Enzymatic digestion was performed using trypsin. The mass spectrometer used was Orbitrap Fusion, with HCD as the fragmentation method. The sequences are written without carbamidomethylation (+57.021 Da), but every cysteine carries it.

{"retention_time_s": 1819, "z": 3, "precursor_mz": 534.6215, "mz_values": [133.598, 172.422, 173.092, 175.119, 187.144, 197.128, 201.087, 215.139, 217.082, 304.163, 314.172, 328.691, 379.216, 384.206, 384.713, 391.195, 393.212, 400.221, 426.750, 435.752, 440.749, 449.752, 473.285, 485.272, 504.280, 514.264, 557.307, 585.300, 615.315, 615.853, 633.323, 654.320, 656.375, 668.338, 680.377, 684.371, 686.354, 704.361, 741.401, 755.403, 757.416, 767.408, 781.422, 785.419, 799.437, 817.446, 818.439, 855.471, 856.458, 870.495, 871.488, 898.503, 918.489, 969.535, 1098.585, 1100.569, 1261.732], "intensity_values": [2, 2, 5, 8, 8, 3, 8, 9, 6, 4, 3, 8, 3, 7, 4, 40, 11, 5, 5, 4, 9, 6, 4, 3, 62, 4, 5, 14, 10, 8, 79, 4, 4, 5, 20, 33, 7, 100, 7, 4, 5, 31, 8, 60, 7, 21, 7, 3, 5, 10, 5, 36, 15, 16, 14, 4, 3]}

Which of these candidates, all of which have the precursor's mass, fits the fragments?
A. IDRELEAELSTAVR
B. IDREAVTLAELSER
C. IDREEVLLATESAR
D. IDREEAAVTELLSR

B, i.e. IDREAVTLAELSER. Ion types: b and y; matched: 3 for A, 18 for B, 3 for C and 2 for D.

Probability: 99%
Marked peaks:
173.092 int(EA-CO)
175.119 y1
187.144 int(TL-CO)
197.128 int(TL-H2O)
201.087 int(EA)
215.139 int(TL)
217.082 int(SE)
304.163 y2
314.172 int(LAE)
384.206 b7-H2O^2
391.195 y3
393.212 b7^2
400.221 y7-H2O^2
440.749 b8-H2O^2
449.752 b8^2
485.272 b9^2
504.280 y4
514.264 b4
557.307 a5
585.300 b5
615.315 y5-H2O
633.323 y5
656.375 a6
684.371 b6
686.354 y6-H2O
704.361 y6
767.408 b7-H2O
785.419 b7
799.437 y7-H2O
817.446 y7
898.503 b8
918.489 y8
969.535 b9
1098.585 b10